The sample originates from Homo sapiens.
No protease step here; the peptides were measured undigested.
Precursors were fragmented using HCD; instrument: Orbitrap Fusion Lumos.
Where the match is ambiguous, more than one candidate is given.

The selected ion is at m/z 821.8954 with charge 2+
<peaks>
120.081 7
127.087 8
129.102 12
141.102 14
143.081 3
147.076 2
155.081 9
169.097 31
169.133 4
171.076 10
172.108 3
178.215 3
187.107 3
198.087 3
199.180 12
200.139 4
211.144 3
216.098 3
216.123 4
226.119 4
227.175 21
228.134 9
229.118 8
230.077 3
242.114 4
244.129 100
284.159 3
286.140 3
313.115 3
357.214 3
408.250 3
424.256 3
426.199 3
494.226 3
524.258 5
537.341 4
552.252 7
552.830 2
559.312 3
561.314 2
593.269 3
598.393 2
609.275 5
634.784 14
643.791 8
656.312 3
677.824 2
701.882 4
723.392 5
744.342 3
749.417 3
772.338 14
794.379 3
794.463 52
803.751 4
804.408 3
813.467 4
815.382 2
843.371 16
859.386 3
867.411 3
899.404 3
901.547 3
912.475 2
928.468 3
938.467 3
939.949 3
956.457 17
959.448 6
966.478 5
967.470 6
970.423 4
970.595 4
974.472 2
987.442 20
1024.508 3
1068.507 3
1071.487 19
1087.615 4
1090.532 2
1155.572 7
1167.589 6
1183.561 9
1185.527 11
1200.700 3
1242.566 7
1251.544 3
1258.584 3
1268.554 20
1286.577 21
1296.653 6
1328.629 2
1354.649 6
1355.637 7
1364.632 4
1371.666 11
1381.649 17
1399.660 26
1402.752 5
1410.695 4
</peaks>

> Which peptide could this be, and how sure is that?
  TAQNHGYALDNTLPAG, 99%

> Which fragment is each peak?
141.102: internal-PA-CO
147.076: y2
155.081: b2-H2O
169.097: internal-PA
198.087: internal-NT-H2O
211.144: internal-LP
216.098: internal-NT
226.119: y3-H2O
229.118: internal-LD
230.077: internal-DN
244.129: y3
357.214: y4
524.258: a5
552.252: b5
593.269: b11²⁺
609.275: b6
634.784: b12-H2O²⁺
643.791: b12²⁺
744.342: a7
772.338: b7
815.382: a8
843.371: b8
928.468: a9
956.457: b9
1071.487: b10
1185.527: b11
1258.584: a12
1268.554: b12-H2O
1286.577: b12
1371.666: a13
1381.649: b13-H2O
1399.660: b13
Apparently also in the isolation window: SMANRGQNQPVLNIT/2 at m/z 821.92, with b8 859.386, b9 987.442, b11 1183.561, b12 1296.653, b13 1410.695